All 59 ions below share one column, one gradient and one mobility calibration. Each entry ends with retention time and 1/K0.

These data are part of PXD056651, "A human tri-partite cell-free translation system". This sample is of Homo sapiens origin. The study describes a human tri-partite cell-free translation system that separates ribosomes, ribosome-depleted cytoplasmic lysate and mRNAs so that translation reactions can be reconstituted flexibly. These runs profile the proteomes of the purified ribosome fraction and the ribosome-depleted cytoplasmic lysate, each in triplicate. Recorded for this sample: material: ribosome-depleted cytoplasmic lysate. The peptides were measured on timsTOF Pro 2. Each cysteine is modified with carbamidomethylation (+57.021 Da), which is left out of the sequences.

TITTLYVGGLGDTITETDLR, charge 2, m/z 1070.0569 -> 1/K0 1.233, RT 95.3 min
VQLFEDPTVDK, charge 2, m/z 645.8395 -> 1/K0 0.943, RT 61.9 min
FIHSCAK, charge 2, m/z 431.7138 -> 1/K0 0.783, RT 9.6 min
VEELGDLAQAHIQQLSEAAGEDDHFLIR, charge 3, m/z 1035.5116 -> 1/K0 1.231, RT 93.0 min
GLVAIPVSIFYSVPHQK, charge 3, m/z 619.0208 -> 1/K0 0.920, RT 100.9 min
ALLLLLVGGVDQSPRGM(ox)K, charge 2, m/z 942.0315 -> 1/K0 1.187, RT 103.3 min
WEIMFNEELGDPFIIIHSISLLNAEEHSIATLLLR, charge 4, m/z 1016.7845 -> 1/K0 1.111, RT 106.1 min
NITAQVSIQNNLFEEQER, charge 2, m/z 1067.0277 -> 1/K0 1.186, RT 76.9 min
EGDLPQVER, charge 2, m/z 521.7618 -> 1/K0 0.822, RT 33.5 min
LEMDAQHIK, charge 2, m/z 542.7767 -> 1/K0 0.871, RT 27.4 min
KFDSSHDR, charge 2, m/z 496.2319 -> 1/K0 0.804, RT 5.3 min
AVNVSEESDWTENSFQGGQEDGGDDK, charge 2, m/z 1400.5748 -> 1/K0 1.285, RT 60.1 min
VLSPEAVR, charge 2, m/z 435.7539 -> 1/K0 0.778, RT 32.1 min
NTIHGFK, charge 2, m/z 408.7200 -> 1/K0 0.766, RT 13.9 min
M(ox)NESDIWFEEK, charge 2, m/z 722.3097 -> 1/K0 0.971, RT 61.6 min
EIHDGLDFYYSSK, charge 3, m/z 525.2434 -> 1/K0 0.813, RT 59.3 min
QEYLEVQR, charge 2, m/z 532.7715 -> 1/K0 0.873, RT 34.8 min
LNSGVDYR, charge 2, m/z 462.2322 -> 1/K0 0.778, RT 21.1 min
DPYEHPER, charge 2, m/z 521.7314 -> 1/K0 0.823, RT 11.3 min
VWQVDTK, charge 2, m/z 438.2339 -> 1/K0 0.784, RT 31.4 min
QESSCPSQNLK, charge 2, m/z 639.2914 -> 1/K0 0.901, RT 13.5 min
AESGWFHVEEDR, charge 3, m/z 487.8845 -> 1/K0 0.782, RT 50.0 min
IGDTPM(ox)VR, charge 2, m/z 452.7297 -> 1/K0 0.789, RT 22.3 min
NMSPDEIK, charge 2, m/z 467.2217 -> 1/K0 0.810, RT 25.3 min
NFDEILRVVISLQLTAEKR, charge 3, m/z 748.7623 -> 1/K0 0.976, RT 104.7 min
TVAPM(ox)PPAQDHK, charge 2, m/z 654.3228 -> 1/K0 0.932, RT 17.3 min
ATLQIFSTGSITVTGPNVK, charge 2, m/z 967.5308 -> 1/K0 1.143, RT 89.0 min
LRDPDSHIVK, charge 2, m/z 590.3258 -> 1/K0 0.894, RT 16.1 min
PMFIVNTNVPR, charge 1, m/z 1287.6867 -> 1/K0 1.551, RT 70.9 min
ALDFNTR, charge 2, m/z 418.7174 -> 1/K0 0.766, RT 35.2 min
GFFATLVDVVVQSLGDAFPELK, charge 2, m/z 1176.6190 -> 1/K0 1.289, RT 107.5 min
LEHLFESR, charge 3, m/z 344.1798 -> 1/K0 0.705, RT 33.4 min
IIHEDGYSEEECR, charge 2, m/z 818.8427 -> 1/K0 1.025, RT 20.9 min
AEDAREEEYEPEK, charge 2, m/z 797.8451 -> 1/K0 1.008, RT 17.2 min
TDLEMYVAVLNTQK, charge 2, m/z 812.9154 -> 1/K0 1.126, RT 89.1 min
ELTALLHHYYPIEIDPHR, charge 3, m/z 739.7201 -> 1/K0 0.984, RT 77.1 min
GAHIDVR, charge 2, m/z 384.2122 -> 1/K0 0.780, RT 12.4 min
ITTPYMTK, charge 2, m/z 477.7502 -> 1/K0 0.805, RT 36.7 min
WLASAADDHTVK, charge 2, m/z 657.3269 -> 1/K0 0.981, RT 32.8 min
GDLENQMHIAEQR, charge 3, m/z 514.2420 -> 1/K0 0.775, RT 38.9 min
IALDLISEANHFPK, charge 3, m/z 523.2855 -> 1/K0 0.835, RT 81.2 min
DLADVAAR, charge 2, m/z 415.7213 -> 1/K0 0.762, RT 33.6 min
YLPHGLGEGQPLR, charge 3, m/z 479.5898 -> 1/K0 0.775, RT 47.1 min
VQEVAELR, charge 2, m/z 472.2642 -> 1/K0 0.829, RT 30.8 min
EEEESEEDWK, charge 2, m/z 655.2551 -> 1/K0 0.880, RT 21.7 min
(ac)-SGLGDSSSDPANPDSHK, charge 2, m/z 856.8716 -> 1/K0 1.029, RT 29.0 min
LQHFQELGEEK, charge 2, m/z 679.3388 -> 1/K0 0.955, RT 31.9 min
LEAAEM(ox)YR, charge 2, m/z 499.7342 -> 1/K0 0.832, RT 21.0 min
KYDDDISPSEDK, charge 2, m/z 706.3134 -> 1/K0 0.952, RT 19.4 min
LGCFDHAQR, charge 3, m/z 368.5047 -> 1/K0 0.700, RT 18.7 min
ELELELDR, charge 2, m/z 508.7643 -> 1/K0 0.843, RT 60.0 min
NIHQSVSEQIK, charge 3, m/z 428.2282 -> 1/K0 0.714, RT 19.6 min
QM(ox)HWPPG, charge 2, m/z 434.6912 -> 1/K0 0.747, RT 28.3 min
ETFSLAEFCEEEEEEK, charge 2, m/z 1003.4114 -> 1/K0 1.129, RT 77.6 min
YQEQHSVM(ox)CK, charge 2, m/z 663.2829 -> 1/K0 0.931, RT 9.3 min
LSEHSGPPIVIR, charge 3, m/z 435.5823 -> 1/K0 0.779, RT 44.5 min
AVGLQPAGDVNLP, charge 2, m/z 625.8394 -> 1/K0 0.931, RT 81.6 min
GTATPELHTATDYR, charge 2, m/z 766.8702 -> 1/K0 1.024, RT 32.4 min
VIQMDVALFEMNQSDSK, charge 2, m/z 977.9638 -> 1/K0 1.240, RT 92.6 min